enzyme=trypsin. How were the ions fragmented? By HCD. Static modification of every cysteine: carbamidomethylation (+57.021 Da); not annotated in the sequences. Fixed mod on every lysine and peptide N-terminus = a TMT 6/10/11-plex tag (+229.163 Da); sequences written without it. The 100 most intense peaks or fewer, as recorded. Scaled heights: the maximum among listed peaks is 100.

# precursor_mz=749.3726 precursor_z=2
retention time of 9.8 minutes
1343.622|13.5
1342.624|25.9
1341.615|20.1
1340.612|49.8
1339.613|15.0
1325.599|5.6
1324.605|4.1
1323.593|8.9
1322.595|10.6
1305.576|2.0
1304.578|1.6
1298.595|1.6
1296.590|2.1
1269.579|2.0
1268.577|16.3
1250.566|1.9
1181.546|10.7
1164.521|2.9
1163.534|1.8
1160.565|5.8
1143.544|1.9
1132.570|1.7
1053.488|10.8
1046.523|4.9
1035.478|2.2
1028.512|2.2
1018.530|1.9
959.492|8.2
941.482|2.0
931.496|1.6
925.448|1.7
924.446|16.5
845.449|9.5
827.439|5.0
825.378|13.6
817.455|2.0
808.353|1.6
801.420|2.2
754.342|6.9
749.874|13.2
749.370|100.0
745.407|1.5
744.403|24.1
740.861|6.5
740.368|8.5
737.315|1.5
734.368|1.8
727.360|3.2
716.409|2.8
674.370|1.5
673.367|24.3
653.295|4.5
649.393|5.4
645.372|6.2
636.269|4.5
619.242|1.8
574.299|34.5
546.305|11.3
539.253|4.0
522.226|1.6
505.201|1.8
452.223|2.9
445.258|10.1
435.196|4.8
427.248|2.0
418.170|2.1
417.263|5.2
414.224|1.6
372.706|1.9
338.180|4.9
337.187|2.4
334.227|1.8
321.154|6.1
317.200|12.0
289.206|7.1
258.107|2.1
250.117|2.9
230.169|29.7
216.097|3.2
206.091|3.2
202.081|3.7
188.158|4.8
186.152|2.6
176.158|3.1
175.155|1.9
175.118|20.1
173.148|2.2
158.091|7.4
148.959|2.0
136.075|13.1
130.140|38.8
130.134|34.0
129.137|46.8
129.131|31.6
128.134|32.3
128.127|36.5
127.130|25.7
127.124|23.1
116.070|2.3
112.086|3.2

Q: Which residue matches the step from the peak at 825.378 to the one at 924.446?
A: Gap: 99.068 | Match: valine (V) | Residue mass: 99.068

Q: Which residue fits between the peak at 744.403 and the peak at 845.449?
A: gap=101.046; residue=threonine (T); residue mass=101.048

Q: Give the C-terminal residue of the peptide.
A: Arginine, symbol R.

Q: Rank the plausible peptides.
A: SQEVATNSNYR
How sure: confident, 99%

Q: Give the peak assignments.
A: y1 at 175.12 | y2 at 338.18 | y3 at 452.22 | y4 at 539.25 | y5 at 653.30 | y6 at 754.34 | y7 at 825.38 | y8 at 924.45 | y9 at 1053.49 | y10 at 1181.55 | b1 at 317.20 | b2 at 445.26 | b3 at 574.30 | b4 at 673.37 | b5 at 744.40 | b6 at 845.45 | b7 at 959.49 | b8 at 1046.52 | b9 at 1160.57 | y1-NH3 at 158.09 | y2-NH3 at 321.15 | y3-NH3 at 435.20 | y4-NH3 at 522.23 | y5-NH3 at 636.27 | y6-NH3 at 737.32 | y7-NH3 at 808.35 | y9-H2O at 1035.48 | y10-H2O at 1163.53 | y10-NH3 at 1164.52 | b2-H2O at 427.25 | b6-H2O at 827.44 | b7-H2O at 941.48 | b8-H2O at 1028.51 | b9-NH3 at 1143.54 | a1 at 289.21 | a2 at 417.26 | a3 at 546.31 | a4 at 645.37 | a5 at 716.41 | a6 at 817.46 | a7 at 931.50 | a8 at 1018.53 | a9 at 1132.57 | p-H2O 2+ at 740.37 | p 2+ at 749.37 | internal NS at 202.08 | internal TN at 216.10 | internal QE at 258.11 | imm(R-NH3) at 112.09 | imm(Y) at 136.08 | cleaved tag at 230.17 | tag reporter at 127.12 | tag reporter at 127.13 | tag reporter at 128.13 | tag reporter at 128.13 | tag reporter at 129.13 | tag reporter at 129.14 | tag reporter at 130.13 | tag reporter at 130.14 | b4 iso1 at 674.37 | b5 iso1 at 745.41 | p 2+ iso1 at 749.87 | y8 iso1 at 925.45

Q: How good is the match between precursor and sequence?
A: Using the theoretical m/z of 749.3784, one obtains an error of -7.7 ppm.

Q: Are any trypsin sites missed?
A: None.